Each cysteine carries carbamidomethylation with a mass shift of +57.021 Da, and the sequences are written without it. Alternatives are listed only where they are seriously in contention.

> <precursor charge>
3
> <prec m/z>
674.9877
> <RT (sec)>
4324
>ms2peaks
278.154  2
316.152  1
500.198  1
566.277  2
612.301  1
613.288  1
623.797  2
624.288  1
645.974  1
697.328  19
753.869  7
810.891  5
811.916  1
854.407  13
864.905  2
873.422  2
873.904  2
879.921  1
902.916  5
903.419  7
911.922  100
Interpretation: SIDSNIFDLLHVM[Oxidation]EDMK
ID confidence: 90%
Lower-ranked matches: SIDSNIFDLLHVMEDM[Oxidation]K, 5%
Mods: oxidation on M13; Bonds covered: 9 of 16; Protein match: Merozoite surface protein MSA180 (PF3D7_1014100, Q8IJQ4); Protein's organism: Plasmodium falciparum; Residues the ladder does not order: L9-D15, M16-K17
Annotation under the best match: y_15²⁺ = 911.922, y_11²⁺ = 697.328, y_14²⁺ = 854.407, y_12²⁺ = 753.869, y_15-NH3²⁺ = 903.419, y_15-H2O²⁺ = 902.916, y_13²⁺ = 810.891, y_9²⁺ = 566.277, y_10²⁺ = 623.797, b_15²⁺ = 873.422, b_15-NH3²⁺ = 864.905, y_2 = 278.154, b_3 = 316.152, b_5-NH3 = 500.198, b_6-H2O = 612.301, b_6-NH3 = 613.288, y_16³⁺ = 645.974, y_15-CH4SO²⁺ = 879.921

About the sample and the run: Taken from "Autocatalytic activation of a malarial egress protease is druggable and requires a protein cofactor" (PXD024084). The sample is from Plasmodium falciparum 3D7. Conditions of this sample: material: schizonts (in human erythrocytes); extract: anti-HA immunoprecipitate, SDS-PAGE gel band; fraction: gel band J. The protein sample was treated with trypsin for digestion. Spectra were recorded on Orbitrap Fusion Lumos using CID fragmentation.